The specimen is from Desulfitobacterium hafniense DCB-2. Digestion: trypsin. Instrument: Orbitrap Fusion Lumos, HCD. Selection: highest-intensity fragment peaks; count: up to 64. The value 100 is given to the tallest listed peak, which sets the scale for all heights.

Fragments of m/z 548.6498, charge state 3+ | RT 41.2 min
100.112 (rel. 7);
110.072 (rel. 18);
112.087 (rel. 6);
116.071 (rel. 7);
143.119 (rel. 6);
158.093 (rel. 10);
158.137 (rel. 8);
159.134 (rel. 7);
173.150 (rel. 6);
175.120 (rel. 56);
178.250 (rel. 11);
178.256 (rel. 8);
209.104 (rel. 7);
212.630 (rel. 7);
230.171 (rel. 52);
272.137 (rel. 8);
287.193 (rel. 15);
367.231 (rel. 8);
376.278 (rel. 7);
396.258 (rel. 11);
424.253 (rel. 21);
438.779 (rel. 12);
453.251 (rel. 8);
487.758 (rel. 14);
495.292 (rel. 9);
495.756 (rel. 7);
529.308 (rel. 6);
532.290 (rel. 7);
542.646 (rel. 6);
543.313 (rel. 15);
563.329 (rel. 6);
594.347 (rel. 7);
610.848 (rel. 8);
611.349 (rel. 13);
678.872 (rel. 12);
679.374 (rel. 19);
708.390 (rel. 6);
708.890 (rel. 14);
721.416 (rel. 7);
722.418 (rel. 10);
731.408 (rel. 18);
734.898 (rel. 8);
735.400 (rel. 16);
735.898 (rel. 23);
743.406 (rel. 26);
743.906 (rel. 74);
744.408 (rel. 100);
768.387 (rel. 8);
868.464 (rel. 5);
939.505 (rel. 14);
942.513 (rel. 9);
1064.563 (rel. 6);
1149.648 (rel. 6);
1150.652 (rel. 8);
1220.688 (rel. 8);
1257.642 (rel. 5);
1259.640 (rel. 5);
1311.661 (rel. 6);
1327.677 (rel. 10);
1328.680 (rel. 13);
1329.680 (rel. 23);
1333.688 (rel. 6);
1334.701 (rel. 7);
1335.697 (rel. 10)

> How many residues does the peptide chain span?
Residue count: 12.

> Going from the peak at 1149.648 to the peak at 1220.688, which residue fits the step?
Gap of 71.040 observed, consistent with residue mass 71.037 for alanine (A).

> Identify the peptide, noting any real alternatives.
{"[TMT6plex]-GHAGSEK[TMT6plex]SSGLR": "99%"}

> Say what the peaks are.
{"y1": 175.120, "intact tag": 230.171, "b2": 424.253, "y11^2": 679.374, "immonium H": 110.072, "b1": 287.193, "b10^2": 678.872, "y6^2": 438.779, "a2": 396.258, "y1-17": 158.093, "b3": 495.292, "y10^2": 610.848, "b6": 768.387, "y9 isotope": 1150.652, "y10": 1220.688, "y11^3": 453.251, "b2^2": 212.630, "y9": 1149.648, "immonium R-17": 112.087, "p-18^3": 542.646, "b7^2": 563.329}